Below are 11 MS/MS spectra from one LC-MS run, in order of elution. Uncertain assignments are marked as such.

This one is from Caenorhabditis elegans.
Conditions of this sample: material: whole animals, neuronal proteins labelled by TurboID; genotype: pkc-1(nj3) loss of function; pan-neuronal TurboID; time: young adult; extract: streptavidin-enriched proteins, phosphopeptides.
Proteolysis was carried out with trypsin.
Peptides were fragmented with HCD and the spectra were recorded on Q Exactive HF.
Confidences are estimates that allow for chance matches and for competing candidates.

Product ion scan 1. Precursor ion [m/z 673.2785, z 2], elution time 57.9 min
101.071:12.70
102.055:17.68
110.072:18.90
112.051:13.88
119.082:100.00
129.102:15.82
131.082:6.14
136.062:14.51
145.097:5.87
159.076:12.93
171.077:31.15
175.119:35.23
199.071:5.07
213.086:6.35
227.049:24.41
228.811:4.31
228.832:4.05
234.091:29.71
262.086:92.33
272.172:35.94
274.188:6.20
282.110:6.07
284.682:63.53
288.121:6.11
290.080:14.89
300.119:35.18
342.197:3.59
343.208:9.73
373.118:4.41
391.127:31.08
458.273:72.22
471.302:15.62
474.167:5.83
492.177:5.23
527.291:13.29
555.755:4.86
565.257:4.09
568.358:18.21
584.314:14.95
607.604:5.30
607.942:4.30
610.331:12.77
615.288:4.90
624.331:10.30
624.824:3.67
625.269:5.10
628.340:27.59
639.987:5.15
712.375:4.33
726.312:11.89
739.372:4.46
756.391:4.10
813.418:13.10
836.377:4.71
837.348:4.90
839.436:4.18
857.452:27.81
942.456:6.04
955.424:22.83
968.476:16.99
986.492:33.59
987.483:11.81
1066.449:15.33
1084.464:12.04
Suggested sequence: TC[+57.0215]ETQTS[+79.9663]PSVR
Assignment confidence: secure
Lower-ranked matches: none in contention
Calculated monoisotopic mass: 1344.5381 Da; Precursor mass error: +3.2 ppm; Observed mass: 1344.542 Da
Explained peaks: 175.119: y1+ | 274.188: y2+ | 458.273: y4+ | 625.269: y5+ | 726.312: y6+ | 955.424: y8+ | 1084.464: y9+ | 262.086: b2+ | 391.127: b3+ | 492.177: b4+ | 343.208: y3-H2O+ | 527.291: y5-H3PO4+ | 628.340: y6-H3PO4+ | 756.391: y7-H3PO4+ | 836.377: y7-H2O+ | 837.348: y7-NH3+ | 857.452: y8-H3PO4+ | 986.492: y9-H3PO4+ | 1066.449: y9-H2O+ | 373.118: b3-H2O+ | 474.167: b4-H2O+ | 234.091: a2+ | 290.080: int C[+57.0215]E | 101.071: Imm-Q | 102.055: Imm-E

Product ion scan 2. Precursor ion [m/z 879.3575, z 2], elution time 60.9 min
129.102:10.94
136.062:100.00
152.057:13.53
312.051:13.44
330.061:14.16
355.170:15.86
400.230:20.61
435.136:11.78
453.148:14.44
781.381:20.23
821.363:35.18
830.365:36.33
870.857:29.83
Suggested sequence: ERS[+79.9663]PPSM[+15.9949]VPNS[+79.9663]PQR
Assignment confidence: uncertain
Lower-ranked matches: ERS[+79.9663]PPS[+79.9663]M[+15.9949]VPNSPQR (outside chance)
Localization is not certain.
Observed mass: 1756.700 Da
Explained peaks (first sequence): 400.230: y3+ | 453.148: b3+ | 355.170: b3-H3PO4+ | 435.136: b3-H2O+ | 830.365: precursor-H3PO4++ | 870.857: precursor-NH3++

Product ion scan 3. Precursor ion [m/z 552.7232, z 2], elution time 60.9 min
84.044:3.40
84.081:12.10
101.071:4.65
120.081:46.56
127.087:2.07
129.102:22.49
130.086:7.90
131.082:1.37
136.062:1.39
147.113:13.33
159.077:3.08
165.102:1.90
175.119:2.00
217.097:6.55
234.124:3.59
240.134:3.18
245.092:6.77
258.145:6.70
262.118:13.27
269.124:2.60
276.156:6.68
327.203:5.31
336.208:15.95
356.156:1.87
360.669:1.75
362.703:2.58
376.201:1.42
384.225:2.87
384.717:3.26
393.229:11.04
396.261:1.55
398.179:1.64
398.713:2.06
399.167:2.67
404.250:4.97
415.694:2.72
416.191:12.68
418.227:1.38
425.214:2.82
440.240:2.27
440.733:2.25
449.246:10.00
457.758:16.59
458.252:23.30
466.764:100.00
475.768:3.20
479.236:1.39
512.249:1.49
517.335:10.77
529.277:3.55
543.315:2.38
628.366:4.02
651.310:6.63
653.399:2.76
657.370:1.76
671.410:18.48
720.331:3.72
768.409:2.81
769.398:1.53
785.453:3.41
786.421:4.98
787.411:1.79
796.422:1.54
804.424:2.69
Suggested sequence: TGQS[+79.9663]PESYR
Assignment confidence: probable
Lower-ranked matches: none in contention
Calculated monoisotopic mass: 1103.4285 Da; Precursor mass error: +3.1 ppm; Observed mass: 1103.432 Da
Explained peaks: 175.119: y1+ | 425.214: y3+ | 651.310: y5+ | 159.077: b2+ | 720.331: y6-H3PO4+ | 360.669: y6-H3PO4++ | 269.124: b3-H2O+ | 356.156: b4-H3PO4+ | 131.082: a2+ | 84.044: Imm-E-H2O | 101.071: Imm-Q

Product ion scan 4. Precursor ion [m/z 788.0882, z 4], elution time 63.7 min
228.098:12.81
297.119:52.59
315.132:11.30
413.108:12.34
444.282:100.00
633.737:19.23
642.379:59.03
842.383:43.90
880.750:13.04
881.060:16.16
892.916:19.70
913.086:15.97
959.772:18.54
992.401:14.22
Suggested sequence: AS[+79.9663]SSPGPSRDDEVTSSQNNKESS[+79.9663]PTPTVK
Assignment confidence: outside chance
Lower-ranked matches: ASSS[+79.9663]PGPSRDDEVTSSQNNKESS[+79.9663]PTPTVK (outside chance); ASS[+79.9663]SPGPSRDDEVTSSQNNKESS[+79.9663]PTPTVK (outside chance); AS[+79.9663]SSPGPSRDDEVTSSQNNKES[+79.9663]SPTPTVK (outside chance)
Localization is not certain.
Observed mass: 3148.324 Da
Explained peaks (first sequence): 444.282: y4+ | 642.379: y6+ | 842.383: y15++ | 892.916: y16++ | 913.086: y25+++ | 413.108: b4+ | 633.737: b12++ | 228.098: b3-H3PO4+ | 315.132: b4-H3PO4+

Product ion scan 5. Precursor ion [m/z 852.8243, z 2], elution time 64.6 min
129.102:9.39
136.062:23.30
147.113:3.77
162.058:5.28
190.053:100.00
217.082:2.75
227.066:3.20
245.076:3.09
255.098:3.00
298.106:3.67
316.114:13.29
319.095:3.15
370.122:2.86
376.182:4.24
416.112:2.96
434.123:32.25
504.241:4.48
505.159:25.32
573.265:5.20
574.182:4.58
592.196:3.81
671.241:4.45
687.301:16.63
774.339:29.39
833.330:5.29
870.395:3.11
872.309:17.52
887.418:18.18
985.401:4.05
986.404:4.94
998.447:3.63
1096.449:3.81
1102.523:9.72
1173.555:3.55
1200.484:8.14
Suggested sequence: [+42.0106]-M[+15.9949]EDASQLSNS[+79.9663]QNDK
Assignment confidence: secure
Lower-ranked matches: none in contention
Calculated monoisotopic mass: 1703.6346 Da; Precursor mass error: -0.3 ppm; Observed mass: 1703.634 Da
Explained peaks: 147.113: y1+ | 376.182: y3+ | 504.241: y4+ | 671.241: y5+ | 872.309: y7+ | 985.401: y8+ | 1200.484: y10+ | 190.053: b1+ | 319.095: b2+ | 434.123: b3+ | 505.159: b4+ | 592.196: b5+ | 833.330: b7+ | 129.102: y1-H2O+ | 573.265: y5-H3PO4+ | 687.301: y6-H3PO4+ | 774.339: y7-H3PO4+ | 887.418: y8-H3PO4+ | 1102.523: y10-H3PO4+ | 1173.555: y11-H3PO4+ | 255.098: b2-CH4SO+ | 370.122: b3-CH4SO+ | 416.112: b3-H2O+ | 574.182: b5-H2O+ | 162.058: a1+ | 217.082: int ED-CO | 227.066: int ED-H2O | 245.076: int ED | 316.114: int EDA | 986.404: y8+ isotope

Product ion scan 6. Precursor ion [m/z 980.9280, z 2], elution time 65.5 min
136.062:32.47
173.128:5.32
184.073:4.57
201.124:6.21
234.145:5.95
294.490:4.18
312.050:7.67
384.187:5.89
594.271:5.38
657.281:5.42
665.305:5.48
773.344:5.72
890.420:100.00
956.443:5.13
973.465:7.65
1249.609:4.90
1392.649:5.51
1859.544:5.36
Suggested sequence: TVS[+79.9663]NSSTSNIPQASASDSK
Assignment confidence: uncertain
Lower-ranked matches: TVSNS[+79.9663]STSNIPQASASDSK (outside chance); TVSNSSTS[+79.9663]NIPQASASDSK (outside chance); TVSNSS[+79.9663]TSNIPQASASDSK (outside chance)
Localization is not certain.
Observed mass: 1959.841 Da
Explained peaks (first sequence): 234.145: y2+ | 594.271: y6+ | 665.305: y7+ | 890.420: y9+ | 1392.649: y14+ | 201.124: b2+ | 384.187: b4-H3PO4+ | 973.465: b10-H3PO4+ | 173.128: a2+

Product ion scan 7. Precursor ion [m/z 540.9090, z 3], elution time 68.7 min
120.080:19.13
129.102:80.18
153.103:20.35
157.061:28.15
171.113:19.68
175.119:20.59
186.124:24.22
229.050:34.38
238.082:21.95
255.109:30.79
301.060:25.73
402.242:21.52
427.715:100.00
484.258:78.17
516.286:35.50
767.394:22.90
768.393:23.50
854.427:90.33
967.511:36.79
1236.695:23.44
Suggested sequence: SDS[+79.9663]NAVLSGGHNAVGR
Assignment confidence: uncertain
Lower-ranked matches: S[+79.9663]DSNAVLSGGHNAVGR (outside chance)
Localization is not certain.
Observed mass: 1619.705 Da
Explained peaks (first sequence): 175.119: y1+ | 402.242: y4+ | 516.286: y5+ | 767.394: y8+ | 854.427: y9+ | 427.715: y9++ | 967.511: y10+ | 484.258: y10++ | 171.113: int AV

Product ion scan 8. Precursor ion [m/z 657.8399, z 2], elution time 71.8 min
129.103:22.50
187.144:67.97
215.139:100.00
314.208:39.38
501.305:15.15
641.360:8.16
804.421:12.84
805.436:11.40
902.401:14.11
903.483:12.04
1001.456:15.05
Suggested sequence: TLVVYGT[+79.9663]PEKK
Assignment confidence: secure
Lower-ranked matches: none in contention
Calculated monoisotopic mass: 1313.6632 Da; Precursor mass error: +1.5 ppm; Observed mass: 1313.665 Da
Explained peaks: 501.305: y4+ | 902.401: y7+ | 1001.456: y8+ | 215.139: b2+ | 314.208: b3+ | 129.103: y1-H2O+ | 641.360: y6-H3PO4+ | 804.421: y7-H3PO4+ | 903.483: y8-H3PO4+ | 187.144: a2+

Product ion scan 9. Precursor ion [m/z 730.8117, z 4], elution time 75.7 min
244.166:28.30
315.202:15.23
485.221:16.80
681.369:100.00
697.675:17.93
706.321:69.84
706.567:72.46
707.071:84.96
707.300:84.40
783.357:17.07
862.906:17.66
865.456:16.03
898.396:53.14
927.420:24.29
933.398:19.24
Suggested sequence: ERYEEPEEVRPPS[+79.9663]GSEADDESHAPK
Assignment confidence: uncertain
Lower-ranked matches: ERYEEPEEVRPPSGS[+79.9663]EADDESHAPK (uncertain)
Localization is not certain.
Observed mass: 2919.218 Da
Explained peaks (first sequence): 244.166: y2+ | 315.202: y3+ | 783.357: y7+ | 898.396: y8+ | 485.221: y9++ | 707.300: b5+ | 933.398: b7+ | 862.906: b15-H3PO4++ | 927.420: b16-H3PO4++ | 706.321: precursor-H3PO4++++ | 706.567: precursor-H3PO4++++ isotope

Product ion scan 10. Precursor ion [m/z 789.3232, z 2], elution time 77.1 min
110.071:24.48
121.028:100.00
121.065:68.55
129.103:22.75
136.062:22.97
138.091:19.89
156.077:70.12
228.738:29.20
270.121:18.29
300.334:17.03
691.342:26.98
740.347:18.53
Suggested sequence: KIQFNS[+79.9663]TES[+79.9663]LNH
Assignment confidence: outside chance
Lower-ranked matches: KIQFNS[+79.9663]T[+79.9663]ESLNH (outside chance); KIQFNST[+79.9663]ES[+79.9663]LNH (outside chance)
Localization is not certain.
Observed mass: 1576.632 Da
Explained peaks (first sequence): 156.077: y1+ | 270.121: y2+ | 740.347: precursor-H3PO4++ | 110.071: Imm-H

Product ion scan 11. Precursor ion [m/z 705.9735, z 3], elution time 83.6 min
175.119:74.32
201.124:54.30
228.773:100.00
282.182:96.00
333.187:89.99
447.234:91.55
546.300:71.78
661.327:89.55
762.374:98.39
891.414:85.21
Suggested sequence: VS[+79.9663]LADEGVESGTETDVNASR
Assignment confidence: uncertain
Lower-ranked matches: VSLADEGVES[+79.9663]GTETDVNASR (uncertain); VSLADEGVESGT[+79.9663]ETDVNASR (outside chance)
Localization is not certain.
Observed mass: 2114.899 Da
Explained peaks (first sequence): 175.119: y1+ | 333.187: y3+ | 447.234: y4+ | 546.300: y5+ | 661.327: y6+ | 762.374: y7+ | 891.414: y8+ | 282.182: b3-H3PO4+